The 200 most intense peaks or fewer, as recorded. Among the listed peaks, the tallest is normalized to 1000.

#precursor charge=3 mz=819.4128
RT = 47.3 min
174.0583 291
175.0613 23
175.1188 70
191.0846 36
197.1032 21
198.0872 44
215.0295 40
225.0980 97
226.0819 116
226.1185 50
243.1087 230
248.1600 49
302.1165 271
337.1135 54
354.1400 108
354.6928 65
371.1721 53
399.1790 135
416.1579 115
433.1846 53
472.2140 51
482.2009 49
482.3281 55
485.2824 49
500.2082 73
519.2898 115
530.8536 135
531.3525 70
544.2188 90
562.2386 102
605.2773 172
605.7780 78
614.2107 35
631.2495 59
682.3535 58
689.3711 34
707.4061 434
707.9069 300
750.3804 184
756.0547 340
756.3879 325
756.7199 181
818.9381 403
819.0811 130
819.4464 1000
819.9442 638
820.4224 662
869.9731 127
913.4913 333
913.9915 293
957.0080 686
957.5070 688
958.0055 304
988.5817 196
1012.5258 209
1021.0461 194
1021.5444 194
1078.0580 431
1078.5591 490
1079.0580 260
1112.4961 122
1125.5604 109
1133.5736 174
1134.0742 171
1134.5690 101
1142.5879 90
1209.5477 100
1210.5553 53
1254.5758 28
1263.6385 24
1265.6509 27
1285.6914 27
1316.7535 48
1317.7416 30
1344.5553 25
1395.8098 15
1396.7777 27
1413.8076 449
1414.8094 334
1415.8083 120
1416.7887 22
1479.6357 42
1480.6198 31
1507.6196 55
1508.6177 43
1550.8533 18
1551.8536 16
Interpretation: (ac)-MQNQSSTSHPGASISLSRPSLTK
Confidence in the match: firm
Modified residues: acetylation on the N-terminus
Calculated mass: 2455.2125 Da
Backbone bonds with an ion: 11 of 22
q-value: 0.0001
Observed mass: 2455.217 Da
Peaks accounted for: {"174.06": "b1", "175.06": "b1 iso1", "197.10": "SH-CO internal", "225.10": "SH internal", "226.12": "PGA internal", "243.11": "QN internal", "248.16": "y2", "302.12": "b2", "416.16": "b3", "544.22": "b4", "631.25": "b5", "707.41": "y14++", "707.91": "y14++ iso1", "869.97": "y17++", "913.49": "y18++", "913.99": "y18++ iso1", "957.01": "y19++", "957.51": "y19++ iso1", "958.01": "y19++ iso2", "988.58": "y9", "1012.53": "y20-NH3++", "1021.05": "y20++", "1021.54": "y20++ iso1", "1078.06": "y21++", "1078.56": "y21++ iso1", "1079.06": "y21++ iso2", "1133.57": "y22-NH3++", "1134.07": "y22-NH3++ iso1", "1134.57": "y22-NH3++ iso2", "1316.75": "y13", "1396.78": "y14-NH3", "1413.81": "y14", "1414.81": "y14 iso1", "1415.81": "y14 iso2", "1550.85": "y15", "1551.85": "y15 iso1"}

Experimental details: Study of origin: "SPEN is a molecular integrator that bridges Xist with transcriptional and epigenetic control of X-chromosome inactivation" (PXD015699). The sample analysed here came from Mus musculus. The sample: material: nuclear extract; extract: GFP-trap immunoprecipitate. The proteins had been digested by trypsin. Instrument: Q Exactive HF-X (fragmentation by HCD).